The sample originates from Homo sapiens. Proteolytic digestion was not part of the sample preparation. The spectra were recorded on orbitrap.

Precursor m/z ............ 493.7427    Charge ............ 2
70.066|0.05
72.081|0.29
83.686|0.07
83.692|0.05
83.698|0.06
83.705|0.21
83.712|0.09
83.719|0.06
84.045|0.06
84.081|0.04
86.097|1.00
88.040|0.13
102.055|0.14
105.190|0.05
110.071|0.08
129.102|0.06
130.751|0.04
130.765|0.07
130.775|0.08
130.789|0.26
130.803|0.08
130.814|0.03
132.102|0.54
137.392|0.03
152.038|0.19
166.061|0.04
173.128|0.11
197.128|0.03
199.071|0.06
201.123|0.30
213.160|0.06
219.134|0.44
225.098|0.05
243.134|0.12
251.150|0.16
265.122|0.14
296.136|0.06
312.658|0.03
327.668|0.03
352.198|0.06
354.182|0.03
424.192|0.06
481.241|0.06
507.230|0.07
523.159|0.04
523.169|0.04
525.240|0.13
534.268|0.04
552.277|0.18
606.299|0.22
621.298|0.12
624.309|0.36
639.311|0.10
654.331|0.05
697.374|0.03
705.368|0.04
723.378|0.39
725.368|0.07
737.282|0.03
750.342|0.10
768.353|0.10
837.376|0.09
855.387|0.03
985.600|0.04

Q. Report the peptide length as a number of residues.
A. Peptide length = 9 residues.

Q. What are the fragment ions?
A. 132.102 (y1 +L); 219.134 (y2 +S); 251.150 (b2 +IH); 352.198 (b3 +T); 481.241 (b4 +E); 552.277 (b5 +A); 639.311 (b6 +S); 768.353 (b7 +E); 855.387 (b8 +S); 201.123 (y2-18); 534.268 (b5-18); 621.298 (b6-18); 750.342 (b7-18); 837.376 (b8-18); 84.045 (immonium E-18); 86.097 (immonium L/I); 102.055 (immonium E); 110.071 (immonium H)

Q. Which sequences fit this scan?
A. IHTEASESL
Certainty: very strong
Not ruled out: none close

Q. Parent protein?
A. Metalloproteinase inhibitor 3 (TIMP3, P35625), residues 82 to 90.

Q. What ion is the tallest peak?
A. The ion observed at m/z 86.097 is immonium L/I. It represents the immonium ion of leucine or isoleucine.

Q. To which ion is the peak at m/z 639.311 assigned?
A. Assignment for m/z 639.311: b6, i.e. the first 6 residues (IHTEAS), charge 1+.